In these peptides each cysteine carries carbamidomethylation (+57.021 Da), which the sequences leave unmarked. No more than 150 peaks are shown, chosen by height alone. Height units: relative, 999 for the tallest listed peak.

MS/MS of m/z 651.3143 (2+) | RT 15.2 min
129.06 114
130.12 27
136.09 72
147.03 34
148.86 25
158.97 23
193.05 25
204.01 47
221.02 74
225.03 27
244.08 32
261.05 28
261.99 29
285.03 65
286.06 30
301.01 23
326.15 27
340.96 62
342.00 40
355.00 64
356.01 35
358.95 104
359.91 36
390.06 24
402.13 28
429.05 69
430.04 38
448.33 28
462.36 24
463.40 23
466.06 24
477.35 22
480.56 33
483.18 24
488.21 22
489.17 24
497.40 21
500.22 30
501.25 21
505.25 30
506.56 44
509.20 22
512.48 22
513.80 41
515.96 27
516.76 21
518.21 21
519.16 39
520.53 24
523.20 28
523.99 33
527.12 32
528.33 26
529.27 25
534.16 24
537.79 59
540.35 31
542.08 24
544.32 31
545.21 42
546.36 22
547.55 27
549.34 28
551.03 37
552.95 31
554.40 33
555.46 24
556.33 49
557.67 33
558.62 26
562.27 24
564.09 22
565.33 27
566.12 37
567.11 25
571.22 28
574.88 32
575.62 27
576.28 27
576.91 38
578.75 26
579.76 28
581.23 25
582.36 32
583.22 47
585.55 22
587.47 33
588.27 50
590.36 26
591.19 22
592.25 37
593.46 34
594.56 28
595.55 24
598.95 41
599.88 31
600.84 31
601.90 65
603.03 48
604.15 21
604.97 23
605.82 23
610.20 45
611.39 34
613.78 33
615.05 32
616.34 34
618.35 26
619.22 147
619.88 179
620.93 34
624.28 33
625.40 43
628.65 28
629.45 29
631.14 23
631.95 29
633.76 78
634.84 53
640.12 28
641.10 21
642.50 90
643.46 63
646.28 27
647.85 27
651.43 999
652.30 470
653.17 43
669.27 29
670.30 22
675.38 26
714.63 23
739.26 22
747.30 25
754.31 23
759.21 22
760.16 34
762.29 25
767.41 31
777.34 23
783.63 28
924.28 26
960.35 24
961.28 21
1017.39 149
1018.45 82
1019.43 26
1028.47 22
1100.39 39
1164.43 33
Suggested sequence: HM[+15.9949]GPTSSVSTGPK
Certainty: 0.90
PTMs: oxidation on M2 | Matched intensity: 12% | Bonds covered: 11 of 12 | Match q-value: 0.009 | Source protein: MAM and LDL-receptor class A domain-containing protein 1-like (A0A913XHN7) | Residues: 2302-2314 | Organism: Exaiptasia diaphana | Precursor neutral mass: 1300.614 Da | Residues the ladder does not order: P4-T5
Explained peaks: 1017.39 -> y11, 129.06 -> y1-H2O, 642.50 -> parent-H2O^2, 1018.45 -> y11 M+1, 285.03 -> b2, 588.27 -> y6, 147.03 -> y1, 1164.43 -> y12, 244.08 -> y2, 402.13 -> y4, 675.38 -> y7, 762.29 -> y8, 489.17 -> y5, 960.35 -> y10, 301.01 -> y3

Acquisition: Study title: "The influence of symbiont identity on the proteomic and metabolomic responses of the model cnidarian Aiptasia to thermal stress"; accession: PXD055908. The sample originates from Exaiptasia diaphana. Sample details: material: host tissue fraction (symbionts removed). For digestion, trypsin was used. The fragmentation method was HCD, and the measurements were made on Orbitrap Fusion Lumos. Low-resolution MS/MS; allow 0.5 m/z on fragment masses.